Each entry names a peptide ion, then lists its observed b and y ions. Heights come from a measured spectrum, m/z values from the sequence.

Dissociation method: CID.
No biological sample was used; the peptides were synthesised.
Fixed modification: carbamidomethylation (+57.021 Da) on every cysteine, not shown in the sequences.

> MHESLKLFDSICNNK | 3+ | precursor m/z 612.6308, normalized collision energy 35
> 261.156=2 = y(2)
> 268.118=1 = y(4)++
> 269.107=35 = b(2)
> 324.660=4 = y(5)++
> 368.176=2 = y(6)++
> 375.199=3 = y(3)
> 398.149=11 = b(3)
> 420.226=6 = b(7)++
> 485.181=3 = b(4)
> 493.760=9 = b(8)++
> 499.224=3 = y(8)++
> 535.229=16 = y(4)
> 551.273=24 = b(9)++
> 555.766=8 = y(9)++
> 594.790=18 = b(10)++
> 598.265=9 = b(5)
> 619.814=2 = y(10)++
> 648.313=7 = y(5)
> 651.332=9 = b(11)++
> 676.356=4 = y(11)++
> 719.872=29 = y(12)++
> 726.360=5 = b(6)
> 731.347=4 = b(12)++
> 735.345=26 = y(6)
> 784.393=100 = y(13)++
> 788.368=4 = b(13)++
> 839.444=4 = b(7)
> 845.390=7 = b(14)++
> 850.372=21 = y(7)
> 852.922=28 = y(14)++
> 986.513=2 = b(8)
> 997.441=14 = y(8)
> 1101.540=2 = b(9)
> 1110.525=5 = y(9)

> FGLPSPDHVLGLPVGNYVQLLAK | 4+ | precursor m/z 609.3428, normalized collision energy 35
> 205.097=2 = b(2)
> 218.150=9 = y(2)
> 286.692=2 = y(5)++
> 318.181=5 = b(3)
> 331.234=5 = y(3)
> 336.226=8 = y(6)++
> 415.234=1 = b(4)
> 417.758=11 = y(7)++
> 444.318=25 = y(4)
> 474.779=11 = y(8)++
> 475.740=3 = b(9)++
> 502.266=2 = b(5)
> 503.290=13 = y(9)++
> 532.282=5 = b(10)++
> 552.824=5 = y(10)++
> 560.793=2 = b(11)++
> 572.377=70 = y(5)
> 574.342=8 = y(16)+++
> 599.319=4 = b(6)
> 617.335=29 = b(12)++
> 645.035=4 = y(18)+++
> 657.893=2 = y(12)++
> 665.861=9 = b(13)++
> 671.445=73 = y(6)
> 674.046=1 = y(19)+++
> 686.403=2 = y(13)++
> 706.397=16 = y(20)+++
> 714.346=1 = b(7)
> 715.396=44 = b(14)++
> 742.945=6 = y(14)++
> 743.906=29 = b(15)++
> 792.480=15 = y(15)++
> 800.928=100 = b(16)++
> 834.508=15 = y(7)
> 882.459=44 = b(17)++
> 931.994=3 = b(18)++
> 948.551=3 = y(8)
> 950.473=2 = b(9)
> 996.023=9 = b(19)++
> 1005.573=7 = y(9)
> 1052.565=17 = b(20)++
> 1233.663=2 = b(12)

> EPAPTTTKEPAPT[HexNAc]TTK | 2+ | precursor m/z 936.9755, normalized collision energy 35
> 750.388=1 = y(5)
> 788.409=4 = y(13)++
> 823.928=2 = y(14)++
> 826.430=100 = b(8)
> 872.454=8 = y(15)++
> 918.478=4 = y(7)

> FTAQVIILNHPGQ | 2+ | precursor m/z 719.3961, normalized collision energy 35
> 249.123=4 = b(2)
> 301.151=19 = y(3)
> 438.210=17 = y(4)
> 446.256=1 = y(8)++
> 448.219=10 = b(4)
> 495.790=3 = y(9)++
> 547.287=34 = b(5)
> 552.253=74 = y(5)
> 559.819=5 = y(10)++
> 569.324=2 = b(10)++
> 595.338=14 = y(11)++
> 617.851=2 = b(11)++
> 645.862=35 = y(12)++
> 646.362=26 = b(12)++
> 660.372=41 = b(6)
> 665.337=97 = y(6)
> 773.456=45 = b(7)
> 778.421=87 = y(7)
> 886.540=46 = b(8)
> 891.505=100 = y(8)
> 990.573=29 = y(9)
> 1000.583=18 = b(9)
> 1118.632=7 = y(10)
> 1137.641=31 = b(10)
> 1189.669=7 = y(11)
> 1290.716=8 = y(12)
> 1291.716=10 = b(12)

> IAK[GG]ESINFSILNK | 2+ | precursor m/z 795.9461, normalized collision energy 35
> 261.156=9 = y(2)
> 361.216=2 = y(6)++
> 374.240=21 = y(3)
> 378.716=1 = b(6)++
> 427.266=31 = b(3)
> 435.738=1 = b(7)++
> 474.779=2 = y(8)++
> 487.324=12 = y(4)
> 509.272=2 = b(8)++
> 518.295=2 = y(9)++
> 552.788=4 = b(9)++
> 556.309=18 = b(4)
> 574.356=30 = y(5)
> 582.817=2 = y(10)++
> 609.330=4 = b(10)++
> 643.341=10 = b(5)
> 665.872=11 = b(11)++
> 703.886=100 = y(11)++
> 721.424=23 = y(6)
> 722.893=16 = b(12)++
> 739.404=72 = y(12)++
> 756.425=34 = b(6)
> 835.467=41 = y(7)
> 870.468=11 = b(7)
> 948.551=20 = y(8)
> 1017.536=23 = b(8)
> 1035.583=56 = y(9)
> 1104.568=10 = b(9)
> 1164.626=52 = y(10)
> 1217.652=24 = b(10)
> 1330.737=17 = b(11)
> 1406.764=4 = y(11)
> 1444.779=7 = b(12)

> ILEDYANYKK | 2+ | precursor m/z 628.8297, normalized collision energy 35
> 227.175=23 = b(2)
> 275.208=3 = y(2)
> 356.218=5 = b(3)
> 393.711=4 = y(6)++
> 438.271=6 = y(3)
> 451.224=3 = y(7)++
> 471.245=18 = b(4)
> 515.746=46 = y(8)++
> 552.314=12 = y(4)
> 572.288=68 = y(9)++
> 623.351=7 = y(5)
> 705.345=3 = b(6)
> 786.414=50 = y(6)
> 819.388=2 = b(7)
> 901.441=43 = y(7)
> 982.452=7 = b(8)
> 1030.484=100 = y(8)
> 1110.547=5 = b(9)
> 1143.568=9 = y(9)

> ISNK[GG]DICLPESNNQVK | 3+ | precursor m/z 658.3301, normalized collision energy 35
> 201.123=4 = b(2)
> 246.181=4 = y(2)
> 315.166=4 = b(3)
> 374.240=3 = y(3)
> 393.211=2 = b(6)++
> 458.230=100 = y(8)++
> 473.227=12 = b(7)++
> 488.283=4 = y(4)
> 514.772=21 = y(9)++
> 529.769=48 = b(8)++
> 557.304=2 = b(4)
> 578.295=3 = b(9)++
> 594.788=7 = y(10)++
> 602.326=9 = y(5)
> 642.816=6 = b(10)++
> 651.330=1 = y(11)++
> 672.331=5 = b(5)
> 686.332=3 = b(11)++
> 689.358=10 = y(6)
> 708.843=2 = y(12)++
> 743.354=1 = b(12)++
> 785.415=9 = b(6)
> 800.375=2 = b(13)++
> 818.400=5 = y(7)
> 829.912=4 = y(13)++
> 864.404=4 = b(14)++
> 886.933=7 = y(14)++
> 913.939=10 = b(15)++
> 915.453=83 = y(8)
> 930.449=5 = y(15)++
> 945.446=17 = b(7)
> 1028.537=5 = y(9)
> 1058.530=29 = b(8)

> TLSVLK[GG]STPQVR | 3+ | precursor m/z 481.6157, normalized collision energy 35
> 175.119=1 = y(1)
> 215.139=15 = b(2)
> 250.153=10 = y(4)++
> 274.187=1 = y(2)
> 300.677=3 = y(5)++
> 302.171=2 = b(3)
> 344.193=2 = y(6)++
> 378.734=3 = b(6)++
> 401.239=3 = b(4)
> 402.246=2 = y(3)
> 465.262=12 = y(7)++
> 472.774=14 = b(8)++
> 499.299=57 = y(4)
> 514.324=7 = b(5)
> 521.804=13 = y(8)++
> 571.338=6 = y(9)++
> 600.346=3 = y(5)
> 614.854=100 = y(10)++
> 671.396=1 = y(11)++
> 687.378=5 = y(6)
> 756.461=2 = b(6)
> 944.541=2 = b(8)